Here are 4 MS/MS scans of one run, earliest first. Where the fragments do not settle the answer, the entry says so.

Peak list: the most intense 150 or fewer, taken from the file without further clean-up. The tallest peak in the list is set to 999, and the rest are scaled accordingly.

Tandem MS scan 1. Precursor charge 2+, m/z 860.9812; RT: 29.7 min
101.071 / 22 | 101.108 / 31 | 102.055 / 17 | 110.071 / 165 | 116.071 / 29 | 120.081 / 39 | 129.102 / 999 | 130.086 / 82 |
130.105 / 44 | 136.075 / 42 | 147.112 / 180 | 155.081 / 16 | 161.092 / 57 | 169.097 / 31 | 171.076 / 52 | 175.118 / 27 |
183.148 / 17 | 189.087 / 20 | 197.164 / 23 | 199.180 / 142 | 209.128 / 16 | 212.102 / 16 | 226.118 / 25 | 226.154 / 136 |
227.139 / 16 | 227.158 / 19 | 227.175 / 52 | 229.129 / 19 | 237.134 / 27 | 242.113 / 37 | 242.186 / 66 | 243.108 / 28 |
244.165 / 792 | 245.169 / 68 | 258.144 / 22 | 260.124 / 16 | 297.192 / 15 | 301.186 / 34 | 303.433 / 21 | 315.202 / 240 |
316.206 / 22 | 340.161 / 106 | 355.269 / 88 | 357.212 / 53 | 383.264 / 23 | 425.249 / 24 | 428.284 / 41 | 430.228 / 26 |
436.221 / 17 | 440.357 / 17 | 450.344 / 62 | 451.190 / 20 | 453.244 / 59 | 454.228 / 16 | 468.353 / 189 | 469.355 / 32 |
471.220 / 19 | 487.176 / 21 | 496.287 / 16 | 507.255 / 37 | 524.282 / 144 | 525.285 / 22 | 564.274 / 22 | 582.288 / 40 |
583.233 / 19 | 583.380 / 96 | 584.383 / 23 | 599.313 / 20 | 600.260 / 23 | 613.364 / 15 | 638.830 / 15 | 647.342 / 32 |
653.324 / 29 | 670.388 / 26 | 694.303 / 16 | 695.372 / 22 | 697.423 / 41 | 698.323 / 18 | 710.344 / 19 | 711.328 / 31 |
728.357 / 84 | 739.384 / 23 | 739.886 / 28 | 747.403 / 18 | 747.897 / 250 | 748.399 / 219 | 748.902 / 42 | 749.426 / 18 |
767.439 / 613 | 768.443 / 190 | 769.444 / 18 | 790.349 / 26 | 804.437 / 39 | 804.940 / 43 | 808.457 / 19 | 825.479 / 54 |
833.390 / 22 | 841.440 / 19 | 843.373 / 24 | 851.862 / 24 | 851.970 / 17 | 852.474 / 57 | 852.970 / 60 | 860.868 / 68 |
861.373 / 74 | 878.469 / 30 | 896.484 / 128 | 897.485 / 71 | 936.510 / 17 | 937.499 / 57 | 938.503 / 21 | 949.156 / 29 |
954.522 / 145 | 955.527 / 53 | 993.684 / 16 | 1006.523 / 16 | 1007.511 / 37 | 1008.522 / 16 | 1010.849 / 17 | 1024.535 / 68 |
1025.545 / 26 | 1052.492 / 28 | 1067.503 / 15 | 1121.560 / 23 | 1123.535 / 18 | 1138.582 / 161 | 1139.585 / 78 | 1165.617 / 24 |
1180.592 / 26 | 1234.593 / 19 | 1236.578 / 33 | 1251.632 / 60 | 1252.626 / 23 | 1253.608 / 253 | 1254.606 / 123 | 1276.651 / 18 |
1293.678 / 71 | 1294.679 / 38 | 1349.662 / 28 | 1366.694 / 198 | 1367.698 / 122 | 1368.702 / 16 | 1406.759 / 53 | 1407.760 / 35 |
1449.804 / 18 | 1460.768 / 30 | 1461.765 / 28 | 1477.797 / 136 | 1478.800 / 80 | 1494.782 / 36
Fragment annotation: y1 +K at 147.112 | y2 +P at 244.165 | y3 +A at 315.202 | y4 +I at 428.284 | y6 +GQ at 613.364 | y7 +G at 670.388 | y8 +P at 767.439 | y9 +E at 896.484 | y10 +Q at 1024.535 | y11 +N at 1138.582 | y12 +D at 1253.608 | y13 +L at 1366.694 | y14 +K at 1494.782 | y14 2+ at 747.897 | y15 2+ +L at 804.437 | b2 +LL at 227.175 | b3 +K at 355.269 | b4 +L at 468.353 | b5 +D at 583.380 | b6 +N at 697.423 | b7 +Q at 825.479 | b8 +E at 954.522 | b11 +PGG at 1165.617 | b12 +Q at 1293.678 | b12 2+ at 647.342 | b13 +I at 1406.759 | b14 +A at 1477.797 | y1-H2O at 129.102 | y1-NH3 at 130.086 | y2-H2O at 226.154 | y2-NH3 at 227.139 | y3-H2O at 297.192 | y9-H2O at 878.469 | y10-H2O at 1006.523 | y10-NH3 at 1007.511 | y11-NH3 at 1121.560 | y12-NH3 at 1236.578 | y13-NH3 at 1349.662 | y14-NH3 2+ at 739.384 | b4-H2O at 450.344 | b7-NH3 at 808.457 | b8-H2O at 936.510 | b8-NH3 at 937.499 | b12-NH3 at 1276.651 | b12-NH3 2+ at 638.830 | b13-NH3 2+ at 695.372 | b14-NH3 at 1460.768 | a2 at 199.180 | a4 at 440.357 | a14 at 1449.804 | p-H2O 2+ at 851.970 | p-NH3 2+ at 852.474 | int(PG) at 155.081 | int(AP) at 169.097 | int(PGG) at 212.102 | int(LK) at 242.186 | int(NQ) at 243.108 | int(PGGQ) at 340.161 | int(KLD) at 357.212 | int(PGGQI) at 453.244 | int(LDNQ) at 471.220 | int(DNQE) at 487.176 | int(PGGQIA) at 524.282 | imm. Q at 101.071 | imm. K at 101.108 | imm. E at 102.055 | y1-H2O 13C at 130.105 | y2-H2O 13C at 227.158 | y2 13C at 245.169 | y3 13C at 316.206 | b4 13C at 469.355 | int(PGGQIA) 13C at 525.285 | b5 13C at 584.383 | y14-NH3 2+ 13C at 739.886 | y14 2+ 13C at 748.399 | y14 2+ 13C2 at 748.902 | y8 13C at 768.443 | y8 13C2 at 769.444 | y15 2+ 13C at 804.940 | p-NH3 2+ 13C at 852.970 | y9 13C at 897.485 | b8-NH3 13C at 938.503 | b8 13C at 955.527 | y10-NH3 13C at 1008.522 | y10 13C at 1025.545 | y11 13C at 1139.585 | y12 13C at 1254.606 | b12 13C at 1294.679 | y13 13C at 1367.698 | y13 13C2 at 1368.702 | b13 13C at 1407.760 | b14-NH3 13C at 1461.765 | b14 13C at 1478.800
Leading candidate: LLKLDNQEPGGQIAPK - very high, 99%
Modifications: none | Explained intensity: 82%

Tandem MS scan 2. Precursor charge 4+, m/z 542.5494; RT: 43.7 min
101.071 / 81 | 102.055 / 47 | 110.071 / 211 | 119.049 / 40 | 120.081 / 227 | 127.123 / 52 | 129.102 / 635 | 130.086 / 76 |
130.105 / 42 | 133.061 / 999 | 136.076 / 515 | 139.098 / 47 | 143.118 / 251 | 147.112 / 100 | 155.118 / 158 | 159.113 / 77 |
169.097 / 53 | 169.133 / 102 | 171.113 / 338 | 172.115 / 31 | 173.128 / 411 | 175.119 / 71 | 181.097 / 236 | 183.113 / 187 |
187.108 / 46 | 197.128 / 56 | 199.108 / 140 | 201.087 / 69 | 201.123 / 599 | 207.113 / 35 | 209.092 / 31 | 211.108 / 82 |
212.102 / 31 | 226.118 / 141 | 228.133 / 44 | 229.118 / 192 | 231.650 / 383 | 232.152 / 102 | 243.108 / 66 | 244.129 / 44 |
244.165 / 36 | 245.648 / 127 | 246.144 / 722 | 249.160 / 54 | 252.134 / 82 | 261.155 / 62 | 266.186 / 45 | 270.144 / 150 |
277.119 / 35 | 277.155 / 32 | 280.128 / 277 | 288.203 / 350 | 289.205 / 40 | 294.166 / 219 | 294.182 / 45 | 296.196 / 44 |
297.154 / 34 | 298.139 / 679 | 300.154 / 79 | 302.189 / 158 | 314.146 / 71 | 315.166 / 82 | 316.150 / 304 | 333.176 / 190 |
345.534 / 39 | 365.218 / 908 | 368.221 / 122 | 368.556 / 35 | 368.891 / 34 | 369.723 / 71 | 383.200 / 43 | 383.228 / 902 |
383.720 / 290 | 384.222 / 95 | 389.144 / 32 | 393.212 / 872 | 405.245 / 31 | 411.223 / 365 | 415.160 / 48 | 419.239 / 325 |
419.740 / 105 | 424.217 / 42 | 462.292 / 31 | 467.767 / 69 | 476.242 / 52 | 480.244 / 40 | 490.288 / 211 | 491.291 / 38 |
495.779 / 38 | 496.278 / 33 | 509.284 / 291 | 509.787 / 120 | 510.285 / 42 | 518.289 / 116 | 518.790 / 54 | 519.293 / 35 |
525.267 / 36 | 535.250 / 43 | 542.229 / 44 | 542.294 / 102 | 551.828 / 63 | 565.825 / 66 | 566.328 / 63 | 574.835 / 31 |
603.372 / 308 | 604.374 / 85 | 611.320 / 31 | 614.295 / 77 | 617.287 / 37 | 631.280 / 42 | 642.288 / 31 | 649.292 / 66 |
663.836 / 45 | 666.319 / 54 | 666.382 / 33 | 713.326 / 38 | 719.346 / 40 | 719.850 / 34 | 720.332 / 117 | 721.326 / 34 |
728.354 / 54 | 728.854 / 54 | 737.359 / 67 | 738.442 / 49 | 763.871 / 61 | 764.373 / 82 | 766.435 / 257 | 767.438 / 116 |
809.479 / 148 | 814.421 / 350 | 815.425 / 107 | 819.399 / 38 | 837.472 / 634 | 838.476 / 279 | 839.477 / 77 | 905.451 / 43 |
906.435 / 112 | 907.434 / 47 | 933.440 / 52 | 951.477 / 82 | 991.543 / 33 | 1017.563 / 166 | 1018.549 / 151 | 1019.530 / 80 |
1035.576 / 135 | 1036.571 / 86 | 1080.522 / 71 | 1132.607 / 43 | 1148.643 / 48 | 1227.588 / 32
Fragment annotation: no assignments
Leading candidate: no peptide assigned

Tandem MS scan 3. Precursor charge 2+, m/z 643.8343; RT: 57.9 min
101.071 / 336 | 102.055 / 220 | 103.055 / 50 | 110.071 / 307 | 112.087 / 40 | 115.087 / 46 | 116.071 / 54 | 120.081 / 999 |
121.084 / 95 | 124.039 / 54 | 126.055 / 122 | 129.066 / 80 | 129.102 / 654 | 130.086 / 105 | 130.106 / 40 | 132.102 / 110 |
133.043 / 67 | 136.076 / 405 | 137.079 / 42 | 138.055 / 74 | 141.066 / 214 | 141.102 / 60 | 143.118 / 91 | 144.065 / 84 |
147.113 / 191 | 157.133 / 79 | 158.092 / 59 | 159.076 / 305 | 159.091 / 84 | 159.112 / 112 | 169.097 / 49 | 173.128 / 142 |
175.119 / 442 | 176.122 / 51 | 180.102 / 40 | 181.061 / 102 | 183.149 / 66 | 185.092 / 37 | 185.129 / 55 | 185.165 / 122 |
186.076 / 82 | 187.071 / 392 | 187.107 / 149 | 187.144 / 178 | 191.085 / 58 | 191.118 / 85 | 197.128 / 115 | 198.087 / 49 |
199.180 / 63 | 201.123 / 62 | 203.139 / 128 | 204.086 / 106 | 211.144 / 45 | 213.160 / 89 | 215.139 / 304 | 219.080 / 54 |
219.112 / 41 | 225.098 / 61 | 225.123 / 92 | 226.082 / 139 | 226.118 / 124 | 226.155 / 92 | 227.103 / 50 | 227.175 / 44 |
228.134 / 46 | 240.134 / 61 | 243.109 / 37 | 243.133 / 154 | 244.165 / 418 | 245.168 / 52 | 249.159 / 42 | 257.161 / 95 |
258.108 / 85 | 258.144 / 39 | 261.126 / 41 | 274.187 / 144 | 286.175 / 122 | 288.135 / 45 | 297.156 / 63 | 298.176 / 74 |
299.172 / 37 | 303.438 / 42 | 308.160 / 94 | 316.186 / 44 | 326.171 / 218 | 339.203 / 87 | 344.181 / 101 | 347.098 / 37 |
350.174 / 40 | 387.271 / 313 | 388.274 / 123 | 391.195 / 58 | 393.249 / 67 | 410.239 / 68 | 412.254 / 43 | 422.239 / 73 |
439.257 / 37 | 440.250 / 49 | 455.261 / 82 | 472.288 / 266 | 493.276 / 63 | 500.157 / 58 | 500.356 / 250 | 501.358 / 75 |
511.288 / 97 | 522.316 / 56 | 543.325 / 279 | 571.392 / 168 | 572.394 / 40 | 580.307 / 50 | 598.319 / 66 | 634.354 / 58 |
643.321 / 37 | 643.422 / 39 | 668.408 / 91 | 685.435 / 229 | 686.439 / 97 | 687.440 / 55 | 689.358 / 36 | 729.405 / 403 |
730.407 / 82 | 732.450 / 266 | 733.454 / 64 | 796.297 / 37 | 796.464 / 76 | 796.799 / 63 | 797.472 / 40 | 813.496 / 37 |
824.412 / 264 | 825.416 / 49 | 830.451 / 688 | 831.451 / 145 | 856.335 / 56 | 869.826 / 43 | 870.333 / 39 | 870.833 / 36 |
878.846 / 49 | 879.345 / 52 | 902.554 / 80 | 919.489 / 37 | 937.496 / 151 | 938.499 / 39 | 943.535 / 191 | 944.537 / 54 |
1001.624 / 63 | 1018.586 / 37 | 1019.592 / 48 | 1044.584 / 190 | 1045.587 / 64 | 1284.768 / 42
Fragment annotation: y1 +L at 132.102 | y2 +A at 203.139 | y3 +M(+15.99) at 350.174 | y6 +PEL at 689.358 | b2 +AP at 169.097 | b3 +Q at 297.156 | b4 +L at 410.239 | b5 +T at 511.288 | b6 +S at 598.319 | b8 +PE at 824.412 | b9 +L at 937.496 | y2-H2O at 185.129 | y3-CH4SO at 286.175 | b5-H2O at 493.276 | b6-H2O at 580.307 | b9-H2O at 919.489 | a2 at 141.102 | imm. Q at 101.071 | imm. E at 102.055 | b8 13C at 825.416 | b9 13C at 938.499
Leading candidate: APQLTSPELM(+15.99)AL - high, 90%
Modifications: oxidation on M10 | Explained intensity: 12%

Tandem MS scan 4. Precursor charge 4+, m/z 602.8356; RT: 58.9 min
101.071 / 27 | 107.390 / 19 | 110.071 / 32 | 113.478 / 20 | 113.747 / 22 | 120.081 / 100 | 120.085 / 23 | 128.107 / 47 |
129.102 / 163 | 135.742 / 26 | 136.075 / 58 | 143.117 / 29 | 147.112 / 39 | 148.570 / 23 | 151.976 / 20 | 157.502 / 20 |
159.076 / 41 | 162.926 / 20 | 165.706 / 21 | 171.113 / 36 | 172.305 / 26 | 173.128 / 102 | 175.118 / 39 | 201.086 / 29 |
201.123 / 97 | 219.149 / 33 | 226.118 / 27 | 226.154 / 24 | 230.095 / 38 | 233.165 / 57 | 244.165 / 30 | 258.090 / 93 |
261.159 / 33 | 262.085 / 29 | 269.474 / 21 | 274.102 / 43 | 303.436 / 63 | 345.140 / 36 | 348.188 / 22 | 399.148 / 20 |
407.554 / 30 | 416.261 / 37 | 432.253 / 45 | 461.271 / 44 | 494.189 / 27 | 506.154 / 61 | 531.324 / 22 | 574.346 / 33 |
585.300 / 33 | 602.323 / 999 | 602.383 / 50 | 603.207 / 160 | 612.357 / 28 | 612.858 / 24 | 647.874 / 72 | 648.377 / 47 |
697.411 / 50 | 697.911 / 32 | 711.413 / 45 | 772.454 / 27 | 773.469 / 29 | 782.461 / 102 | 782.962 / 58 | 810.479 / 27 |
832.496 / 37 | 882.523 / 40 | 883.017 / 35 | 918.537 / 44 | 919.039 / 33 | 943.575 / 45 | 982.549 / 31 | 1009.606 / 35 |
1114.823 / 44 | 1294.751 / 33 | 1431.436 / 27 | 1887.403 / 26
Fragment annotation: y1 +K at 147.112 | y3 +NS at 348.188 | y4 +L at 461.271 | y5 +I at 574.346 | y6 +H at 711.413 | y7 +V at 810.479 | y9 +KA at 1009.606 | y11 2+ +VD at 612.357 | y12 +A at 1294.751 | y12 2+ at 647.874 | y12 3+ at 432.253 | y13 2+ +V at 697.411 | y15 2+ +GL at 782.461 | y17 2+ +TV at 882.523 | y19 2+ +EA at 982.549 | b2 +VT at 201.123 | y1-H2O at 129.102 | y15-H2O 2+ at 773.469 | a2 at 173.128 | int(TGD) at 274.102 | int(TGDA) at 345.140 | imm. H at 110.071 | y11 2+ 13C at 612.858 | y12 2+ 13C at 648.377 | y13 2+ 13C at 697.911 | y15 2+ 13C at 782.962 | y17 2+ 13C at 883.017
Leading candidate: VTGDAEATVGLVAVDKAVHILNSK as its M+1 isotope - very high, 99%
Modifications: none | Explained intensity: 32%

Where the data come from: Proteins were subjected to digestion with trypsin. The mass spectrometer used for acquisition was Q Exactive HF-X.